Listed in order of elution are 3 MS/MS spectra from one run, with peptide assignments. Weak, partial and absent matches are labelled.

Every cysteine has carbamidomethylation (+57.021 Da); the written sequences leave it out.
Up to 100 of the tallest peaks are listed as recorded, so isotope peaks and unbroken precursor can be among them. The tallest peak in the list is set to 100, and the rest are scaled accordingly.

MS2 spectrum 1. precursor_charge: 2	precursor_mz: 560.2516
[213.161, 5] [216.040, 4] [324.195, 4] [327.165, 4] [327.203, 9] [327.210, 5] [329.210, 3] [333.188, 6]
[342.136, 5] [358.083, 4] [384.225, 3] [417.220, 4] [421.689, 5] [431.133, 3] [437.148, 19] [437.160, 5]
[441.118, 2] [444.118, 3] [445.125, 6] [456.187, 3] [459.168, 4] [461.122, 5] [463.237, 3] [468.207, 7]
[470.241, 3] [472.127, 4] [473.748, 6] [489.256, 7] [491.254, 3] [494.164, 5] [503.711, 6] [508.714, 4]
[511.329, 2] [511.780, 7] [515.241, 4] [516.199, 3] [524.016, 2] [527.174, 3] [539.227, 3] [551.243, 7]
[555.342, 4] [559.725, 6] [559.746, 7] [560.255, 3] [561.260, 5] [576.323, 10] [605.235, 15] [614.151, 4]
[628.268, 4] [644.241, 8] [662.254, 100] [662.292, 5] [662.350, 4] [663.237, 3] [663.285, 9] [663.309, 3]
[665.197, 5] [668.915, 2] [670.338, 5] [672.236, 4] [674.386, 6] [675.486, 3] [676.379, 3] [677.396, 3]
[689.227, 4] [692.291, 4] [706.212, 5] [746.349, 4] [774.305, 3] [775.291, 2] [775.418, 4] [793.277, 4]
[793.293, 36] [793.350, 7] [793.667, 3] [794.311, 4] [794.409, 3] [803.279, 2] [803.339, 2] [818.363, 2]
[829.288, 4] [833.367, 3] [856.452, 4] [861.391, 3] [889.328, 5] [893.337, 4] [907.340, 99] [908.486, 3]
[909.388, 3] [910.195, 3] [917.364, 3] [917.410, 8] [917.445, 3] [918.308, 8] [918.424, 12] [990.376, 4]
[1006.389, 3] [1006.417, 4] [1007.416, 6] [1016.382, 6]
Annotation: y5 = 605.235, y6 = 662.254, y7 = 793.293, y8 = 907.340, y9 = 1006.417, y9 2+ = 503.711, b2 = 213.161, b3 = 327.203, y6-H2O = 644.241, y7-H2O = 775.291, y8-H2O = 889.328, parent-H2O 2+ = 551.243, internal GGY[Phospho] = 358.083
Sequences that fit:
  LVNMGGY[Phospho]TGK: firm, 99%
Cleavages seen: 5 of 9

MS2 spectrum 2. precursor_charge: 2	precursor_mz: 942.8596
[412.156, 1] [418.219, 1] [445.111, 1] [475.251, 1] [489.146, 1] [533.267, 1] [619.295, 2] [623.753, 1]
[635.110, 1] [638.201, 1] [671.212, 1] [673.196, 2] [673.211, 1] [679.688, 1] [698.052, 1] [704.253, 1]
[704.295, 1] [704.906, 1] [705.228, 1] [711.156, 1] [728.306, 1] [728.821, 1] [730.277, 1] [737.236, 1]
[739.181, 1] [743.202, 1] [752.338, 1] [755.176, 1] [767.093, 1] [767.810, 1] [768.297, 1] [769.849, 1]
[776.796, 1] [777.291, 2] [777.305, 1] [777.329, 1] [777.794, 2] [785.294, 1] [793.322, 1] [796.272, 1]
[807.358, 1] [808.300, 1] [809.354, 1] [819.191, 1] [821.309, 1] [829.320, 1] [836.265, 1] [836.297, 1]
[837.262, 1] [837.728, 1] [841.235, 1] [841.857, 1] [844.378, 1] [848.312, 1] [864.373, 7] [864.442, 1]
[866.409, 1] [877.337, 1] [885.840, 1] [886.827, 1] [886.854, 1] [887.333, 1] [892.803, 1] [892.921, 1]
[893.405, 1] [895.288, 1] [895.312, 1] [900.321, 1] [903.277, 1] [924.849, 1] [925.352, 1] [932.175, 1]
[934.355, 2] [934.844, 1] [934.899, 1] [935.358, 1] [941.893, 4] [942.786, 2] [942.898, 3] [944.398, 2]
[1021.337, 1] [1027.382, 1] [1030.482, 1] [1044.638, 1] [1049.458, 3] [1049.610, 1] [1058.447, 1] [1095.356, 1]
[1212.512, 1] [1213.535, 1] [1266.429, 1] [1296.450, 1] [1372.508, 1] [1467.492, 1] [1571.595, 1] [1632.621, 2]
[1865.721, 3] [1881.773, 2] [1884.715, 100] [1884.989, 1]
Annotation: y3 = 418.219, y6 = 619.295, y8 = 807.358, y9 = 864.373, y11 = 1049.458, y12 = 1212.512, y15 2+ = 785.294, y18 2+ = 885.840, b8 = 673.196, b9 = 836.265, b11 = 1021.337, b14 = 1266.429, b17 = 1467.492, y15-NH3 2+ = 776.796, y17-H2O 2+ = 848.312, y18-NH3 2+ = 877.337, b7-H2O = 412.156, parent-NH3 2+ = 934.355, parent = 1884.715, y15-NH3 2+ M+1 = 777.291, y15-NH3 2+ M+2 = 777.794, b9 M+1 = 837.262
Sequences that fit:
  GGGGSGGY[Phospho]YGQGGMSGGGWR: fair, 80%

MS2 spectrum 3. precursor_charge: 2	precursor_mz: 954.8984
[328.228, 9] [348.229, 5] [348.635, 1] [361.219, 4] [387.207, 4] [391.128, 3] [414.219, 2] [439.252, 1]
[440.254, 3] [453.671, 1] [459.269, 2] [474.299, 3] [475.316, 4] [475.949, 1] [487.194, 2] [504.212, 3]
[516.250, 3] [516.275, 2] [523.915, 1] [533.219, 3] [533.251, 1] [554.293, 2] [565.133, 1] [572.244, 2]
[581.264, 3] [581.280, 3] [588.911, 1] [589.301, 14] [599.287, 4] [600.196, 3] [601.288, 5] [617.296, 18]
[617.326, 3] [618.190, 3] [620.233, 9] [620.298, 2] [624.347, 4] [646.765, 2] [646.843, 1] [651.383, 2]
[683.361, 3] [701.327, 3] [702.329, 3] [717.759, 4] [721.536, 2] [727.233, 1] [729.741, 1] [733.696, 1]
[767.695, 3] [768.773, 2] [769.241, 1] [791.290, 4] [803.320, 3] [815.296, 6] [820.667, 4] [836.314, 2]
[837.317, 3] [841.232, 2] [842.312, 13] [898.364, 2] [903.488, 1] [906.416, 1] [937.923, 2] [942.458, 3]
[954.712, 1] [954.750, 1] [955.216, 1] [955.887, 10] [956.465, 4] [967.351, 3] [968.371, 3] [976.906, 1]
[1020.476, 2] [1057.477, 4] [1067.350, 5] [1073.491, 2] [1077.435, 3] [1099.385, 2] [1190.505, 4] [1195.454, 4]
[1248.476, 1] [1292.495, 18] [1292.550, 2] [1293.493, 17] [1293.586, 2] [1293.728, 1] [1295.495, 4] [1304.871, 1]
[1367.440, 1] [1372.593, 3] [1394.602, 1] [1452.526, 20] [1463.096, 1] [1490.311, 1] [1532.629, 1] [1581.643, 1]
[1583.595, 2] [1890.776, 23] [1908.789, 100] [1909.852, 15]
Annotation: y4 = 620.233, y6 = 836.314, y7 = 967.351, y9 = 1195.454, y10 = 1292.495, y10 2+ = 646.765, y11 = 1452.526, y12 2+ = 791.290, y14 2+ = 898.364, b3 = 328.228, b5 = 617.296, b8 = 942.458, b9 = 1073.491, y11-H2O 2+ = 717.759, b4-H2O = 439.252, b5-H2O = 599.287, a5 = 589.301, parent = 1908.789, internal TEC = 391.128, internal LTEC = 504.212, y10 M+1 = 1293.493
Sequences that fit:
  LLTECPPMMDTEY[Phospho]TK: firm, 98%
Cleavages seen: 8 of 14
Source protein: Exportin-2 (CSE1L, P55060)

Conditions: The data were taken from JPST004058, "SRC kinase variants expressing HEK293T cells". organism=Homo sapiens. Recorded for this sample: strain: HEK293T; material: cell lysate; extract: TiO2 phosphopeptide enrichment. The proteins underwent trypsin digestion.